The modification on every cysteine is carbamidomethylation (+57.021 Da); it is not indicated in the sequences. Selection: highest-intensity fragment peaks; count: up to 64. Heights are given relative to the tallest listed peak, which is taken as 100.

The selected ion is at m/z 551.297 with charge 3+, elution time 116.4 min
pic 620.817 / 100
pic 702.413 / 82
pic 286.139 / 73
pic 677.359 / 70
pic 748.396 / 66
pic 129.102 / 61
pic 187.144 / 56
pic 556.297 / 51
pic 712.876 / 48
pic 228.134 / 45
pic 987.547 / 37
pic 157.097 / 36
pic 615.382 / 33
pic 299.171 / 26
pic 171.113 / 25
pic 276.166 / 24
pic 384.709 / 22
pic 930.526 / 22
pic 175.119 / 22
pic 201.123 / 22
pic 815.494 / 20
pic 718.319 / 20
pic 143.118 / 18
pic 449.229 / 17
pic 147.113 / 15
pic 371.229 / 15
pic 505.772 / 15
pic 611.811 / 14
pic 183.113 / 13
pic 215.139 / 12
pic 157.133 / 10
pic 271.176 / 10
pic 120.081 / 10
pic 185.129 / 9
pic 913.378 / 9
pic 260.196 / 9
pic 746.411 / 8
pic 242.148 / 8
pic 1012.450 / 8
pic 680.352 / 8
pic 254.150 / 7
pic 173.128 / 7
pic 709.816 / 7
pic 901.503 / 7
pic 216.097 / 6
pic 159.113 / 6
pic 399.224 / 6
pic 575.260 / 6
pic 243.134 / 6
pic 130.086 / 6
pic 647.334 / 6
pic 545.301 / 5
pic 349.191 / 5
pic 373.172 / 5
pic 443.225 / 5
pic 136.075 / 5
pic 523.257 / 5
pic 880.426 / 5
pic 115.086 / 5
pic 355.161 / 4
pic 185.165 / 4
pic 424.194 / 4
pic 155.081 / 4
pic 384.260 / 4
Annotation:
- y11++, 620.817
- y12++, 677.359
- y14++, 748.396
- a2+, 129.102
- int. TI-CO, 187.144
- y10++, 556.297
- y13++, 712.876
- b3+, 228.134
- b2+, 157.097
- b4+, 299.171
- int. VA, 171.113
- y7++, 384.709
- y1+, 175.119
- int. VA-CO, 143.118
- y8++, 449.229
- y9++, 505.772
- y11-H2O++, 611.811
- int. TI, 215.139
- int. AI-CO, 157.133
- a4+, 271.176
- int. AI, 185.129
- int. VAA, 242.148
- y6-NH3+, 680.352
- int. IE, 243.134
- y6++, 349.191
- y8-NH3+, 880.426
- int. EAPG, 355.161
- int. PG, 155.081
Match: GVAAIETIEAPGRPDR (near certain, 99%)
Mods: none; Formula: C70H118N22O24; Share of listed intensity explained: 60%; Neutral mass: 1650.869 Da; Order taken from the database: G1-V2, P11-D15

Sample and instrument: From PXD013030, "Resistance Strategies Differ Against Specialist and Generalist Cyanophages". The peptides result from digestion with trypsin. Spectra from Q Exactive, fragmentation method HCD.